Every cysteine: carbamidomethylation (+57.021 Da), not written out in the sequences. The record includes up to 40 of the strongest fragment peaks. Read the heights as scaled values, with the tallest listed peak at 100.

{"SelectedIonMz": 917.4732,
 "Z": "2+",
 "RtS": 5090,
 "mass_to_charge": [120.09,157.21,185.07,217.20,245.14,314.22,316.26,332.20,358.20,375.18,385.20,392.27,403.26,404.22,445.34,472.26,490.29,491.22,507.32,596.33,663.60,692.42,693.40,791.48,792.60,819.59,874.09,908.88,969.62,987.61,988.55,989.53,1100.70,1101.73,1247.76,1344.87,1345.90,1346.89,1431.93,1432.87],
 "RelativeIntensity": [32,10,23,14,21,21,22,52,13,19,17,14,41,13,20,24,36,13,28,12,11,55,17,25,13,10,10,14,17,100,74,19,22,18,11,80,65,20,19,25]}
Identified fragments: immonium F at 120.09, a2 at 157.21, b2 at 185.07, b3-H2O at 314.22, b3 at 332.20, y4-NH3 or a4 at 375.18, b4-H2O at 385.20, y4 at 392.27, b4 at 403.26, b4 13C at 404.22, b5-H2O at 472.26, b5 at 490.29, b5 13C at 491.22, y5 at 507.32, y7 at 692.42, y7 13C at 693.40, y8 at 791.48, y8 13C at 792.60, a8 at 819.59, y17^2 at 874.09, precursor-H2O^2 at 908.88, y10-H2O at 969.62, y10 at 987.61, y10 13C at 988.55, y11 at 1100.70, y11 13C at 1101.73, y12 at 1247.76, y13 at 1344.87, y13 13C at 1345.90, y14 at 1431.93
Matches: {"SPFASPFLPVVGQDGSTK": "99%"}
Explained intensity: 83% | Bond coverage: 12 of 17 | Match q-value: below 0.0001 | Taxon: Toxoplasma gondii | Order taken from the database: P9-V10, G12-Q13, G15-K18

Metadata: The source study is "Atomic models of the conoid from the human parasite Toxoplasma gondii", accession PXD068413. Sample species: Toxoplasma gondii. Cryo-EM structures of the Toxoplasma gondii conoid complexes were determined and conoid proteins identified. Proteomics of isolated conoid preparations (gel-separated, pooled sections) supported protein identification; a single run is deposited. Digestion enzyme: trypsin. Which instrument? Orbitrap Eclipse. MS2 resolution: low (0.5 m/z tolerance).